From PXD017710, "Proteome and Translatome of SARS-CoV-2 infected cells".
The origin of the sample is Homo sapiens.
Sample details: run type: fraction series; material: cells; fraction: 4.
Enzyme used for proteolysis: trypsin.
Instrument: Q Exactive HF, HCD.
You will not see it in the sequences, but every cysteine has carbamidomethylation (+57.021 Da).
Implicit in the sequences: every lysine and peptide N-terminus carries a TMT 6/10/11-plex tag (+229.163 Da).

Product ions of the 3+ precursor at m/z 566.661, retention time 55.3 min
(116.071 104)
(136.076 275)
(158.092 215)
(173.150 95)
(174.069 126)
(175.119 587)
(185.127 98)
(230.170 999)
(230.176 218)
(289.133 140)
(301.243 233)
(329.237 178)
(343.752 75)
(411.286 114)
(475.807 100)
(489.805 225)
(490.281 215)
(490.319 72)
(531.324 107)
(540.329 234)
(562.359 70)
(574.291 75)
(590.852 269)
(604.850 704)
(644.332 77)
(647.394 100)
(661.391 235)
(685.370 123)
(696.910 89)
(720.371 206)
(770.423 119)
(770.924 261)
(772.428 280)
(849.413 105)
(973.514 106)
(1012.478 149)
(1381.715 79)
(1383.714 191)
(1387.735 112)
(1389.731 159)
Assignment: VKYETELAMR
Match probability: 0.99
Mods: only the fixed ones | Molecular formula: C70[13C]8H130N16[15N]2O21S | Calculated mass: 1696.9588 Da | Explained intensity: 66% | Bonds covered: 9 of 9 | Organism: Homo sapiens | Neutral mass: 1696.961 Da | Order not fixed by the main ion series: none
Fragment ions:
ion	m/z
whole tag	230.170
b6 2+	604.850
y1	175.119
imm(Y)	136.076
b7 2+	661.391
b5 2+	540.329
a1	301.243
b4 2+	489.805
y4	490.281
y1-NH3	158.092
y6	720.371
b1	329.237
y8	1012.478
y2-NH3	289.133
y9 2+	685.370
b5-H2O 2+	531.324
y7	849.413
internal LA	185.127
b8 2+	696.910
b2 2+	343.752